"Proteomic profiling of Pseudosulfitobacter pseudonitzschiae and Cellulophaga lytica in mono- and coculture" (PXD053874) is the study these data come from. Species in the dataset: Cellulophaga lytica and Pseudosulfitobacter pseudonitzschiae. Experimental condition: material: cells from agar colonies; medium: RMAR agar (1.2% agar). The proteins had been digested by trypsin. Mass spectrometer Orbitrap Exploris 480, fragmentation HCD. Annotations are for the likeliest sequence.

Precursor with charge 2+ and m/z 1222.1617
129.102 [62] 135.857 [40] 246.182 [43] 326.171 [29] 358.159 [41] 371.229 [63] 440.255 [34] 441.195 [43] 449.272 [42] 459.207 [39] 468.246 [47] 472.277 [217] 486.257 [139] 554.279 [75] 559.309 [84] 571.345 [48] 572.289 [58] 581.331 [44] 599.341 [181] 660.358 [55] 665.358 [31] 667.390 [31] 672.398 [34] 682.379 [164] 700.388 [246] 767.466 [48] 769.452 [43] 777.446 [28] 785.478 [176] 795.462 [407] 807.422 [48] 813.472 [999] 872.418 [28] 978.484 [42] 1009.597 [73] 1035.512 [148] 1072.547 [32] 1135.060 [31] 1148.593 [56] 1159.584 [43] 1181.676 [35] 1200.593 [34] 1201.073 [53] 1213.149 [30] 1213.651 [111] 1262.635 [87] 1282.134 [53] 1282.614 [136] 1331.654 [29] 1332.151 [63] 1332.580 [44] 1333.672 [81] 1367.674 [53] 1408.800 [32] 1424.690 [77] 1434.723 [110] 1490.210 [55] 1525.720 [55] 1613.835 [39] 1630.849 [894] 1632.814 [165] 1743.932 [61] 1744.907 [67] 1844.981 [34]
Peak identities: y2+ 246.182, y4+ 472.277, y5+ 559.309, y6+ 660.358, y7+ 807.422, y9+ 978.484, y10+ 1035.512, y11+ 1148.593, y12+ 1262.635, y13+ 1333.672, y14+ 1434.723, y16+ 1630.849, y17+ 1743.932, y18+ 1844.981, b3+ 371.229, b4+ 486.257, b5+ 599.341, b6+ 700.388, b7+ 813.472, b9+ 1009.597, b11+ 1181.676, b13+ 1408.800, y1-H2O+ 129.102, y16-NH3+ 1613.835, b4-H2O+ 468.246, b5-H2O+ 581.331, b6-H2O+ 682.379, b7-H2O+ 795.462, a5+ 571.345, a6+ 672.398, a7+ 785.478, prec-H2O++ 1213.149, prec-NH3++ 1213.651, PEV internal 326.171, LED internal 358.159, EDLT internal 459.207
Proposed peptide: KLEDLTIPVTANIGGNFTSPEVK (confident)
Modified residues: none; Molecular formula: C109H179N27O36; Error: +3.4 ppm; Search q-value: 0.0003; From protein: Putative outer membrane protein (Celly_1932, F0RD54); Residues: 777-799; Taxon: Cellulophaga lytica; Cleavage: one end was not made by the enzyme